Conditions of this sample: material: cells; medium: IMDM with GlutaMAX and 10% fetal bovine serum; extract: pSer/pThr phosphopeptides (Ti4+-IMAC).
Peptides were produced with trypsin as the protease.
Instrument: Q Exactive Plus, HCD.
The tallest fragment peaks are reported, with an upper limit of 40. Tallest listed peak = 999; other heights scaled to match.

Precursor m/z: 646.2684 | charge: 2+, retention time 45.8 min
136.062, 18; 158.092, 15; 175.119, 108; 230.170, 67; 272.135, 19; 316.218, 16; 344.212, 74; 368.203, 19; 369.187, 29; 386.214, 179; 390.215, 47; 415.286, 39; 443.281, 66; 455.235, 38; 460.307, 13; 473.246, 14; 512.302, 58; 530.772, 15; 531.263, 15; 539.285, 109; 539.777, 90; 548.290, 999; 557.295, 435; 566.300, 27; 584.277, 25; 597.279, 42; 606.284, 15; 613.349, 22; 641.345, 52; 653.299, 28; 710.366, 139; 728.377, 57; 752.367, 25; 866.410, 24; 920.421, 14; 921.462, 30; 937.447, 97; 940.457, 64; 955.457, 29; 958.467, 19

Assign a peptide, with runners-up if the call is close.
[TMT6plex]-NVS[Phospho]ES[Phospho]PNR [99%]

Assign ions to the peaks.
158.09 y1-NH3
175.12 y1
230.17 cleaved tag
272.14 y2-NH3
316.22 a1
344.21 b1
368.20 y3-H2O
369.19 y3-NH3
386.21 y3
415.29 a2
443.28 b2
455.24 y4-H3PO4
512.30 b3-H3PO4
584.28 y5-H3PO4
597.28 precursor-H3PO4++
641.35 b4-H3PO4